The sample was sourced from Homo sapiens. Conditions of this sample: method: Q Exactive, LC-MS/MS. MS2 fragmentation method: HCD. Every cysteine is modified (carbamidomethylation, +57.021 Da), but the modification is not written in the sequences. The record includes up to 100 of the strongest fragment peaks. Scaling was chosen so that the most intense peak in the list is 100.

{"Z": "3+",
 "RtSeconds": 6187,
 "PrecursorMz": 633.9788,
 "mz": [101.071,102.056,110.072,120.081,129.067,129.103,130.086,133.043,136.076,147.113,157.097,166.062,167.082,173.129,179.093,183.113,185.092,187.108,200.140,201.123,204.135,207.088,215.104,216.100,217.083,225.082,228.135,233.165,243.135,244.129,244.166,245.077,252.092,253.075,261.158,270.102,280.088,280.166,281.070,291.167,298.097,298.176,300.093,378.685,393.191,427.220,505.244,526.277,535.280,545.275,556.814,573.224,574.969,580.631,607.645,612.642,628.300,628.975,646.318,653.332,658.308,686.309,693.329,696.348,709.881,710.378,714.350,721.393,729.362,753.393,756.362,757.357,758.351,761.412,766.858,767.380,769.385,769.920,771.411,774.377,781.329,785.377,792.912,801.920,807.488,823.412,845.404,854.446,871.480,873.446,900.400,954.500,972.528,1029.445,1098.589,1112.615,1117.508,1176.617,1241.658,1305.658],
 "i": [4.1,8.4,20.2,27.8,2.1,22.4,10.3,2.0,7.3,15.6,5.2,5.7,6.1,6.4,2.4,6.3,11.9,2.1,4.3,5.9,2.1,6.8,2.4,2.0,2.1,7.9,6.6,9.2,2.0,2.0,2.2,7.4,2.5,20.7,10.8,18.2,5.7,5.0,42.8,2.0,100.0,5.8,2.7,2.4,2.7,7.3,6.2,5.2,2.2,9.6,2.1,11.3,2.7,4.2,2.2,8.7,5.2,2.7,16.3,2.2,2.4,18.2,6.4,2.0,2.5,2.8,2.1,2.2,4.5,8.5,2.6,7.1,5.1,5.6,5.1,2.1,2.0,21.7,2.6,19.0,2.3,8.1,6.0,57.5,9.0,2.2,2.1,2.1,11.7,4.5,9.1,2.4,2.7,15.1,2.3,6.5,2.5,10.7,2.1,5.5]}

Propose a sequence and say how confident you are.
CHPSIEGFTPRLPM(ox)NK
Certainty: 99%

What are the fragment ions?
147.11 (y1), 261.16 (y2), 505.24 (y4), 871.48 (y7), 972.53 (y8), 1176.62 (y10), 1305.66 (y11), 653.33 (y11++), 709.88 (y12++), 753.39 (y13++), 801.92 (y14++), 580.63 (y15+++), 298.10 (b2), 781.33 (b7), 1029.45 (b9), 129.10 (y1-H2O), 130.09 (y1-NH3), 244.13 (y2-NH3), 807.49 (y7-CH4SO), 854.45 (y7-NH3), 1112.62 (y10-CH4SO), 1241.66 (y11-CH4SO), 721.39 (y13-CH4SO++), 769.92 (y14-CH4SO++), 792.91 (y14-H2O++), 280.09 (b2-H2O), 133.04 (a1), 270.10 (a2), 612.64 (precursor-CH4SO+++), 628.30 (precursor-NH3+++), 157.10 (int(PS-CO)), 167.08 (int(PS-H2O)), 173.13 (int(SI-CO)), 183.11 (int(SI-H2O)), 185.09 (int(PS)), 201.12 (int(SI)), 243.14 (int(IE)), 280.17 (int(PSI-H2O)), 298.18 (int(PSI)), 427.22 (int(PSIE)), 102.06 (Imm-E), 110.07 (Imm-H), 120.08 (Imm-F), 710.38 (y12++ 13C)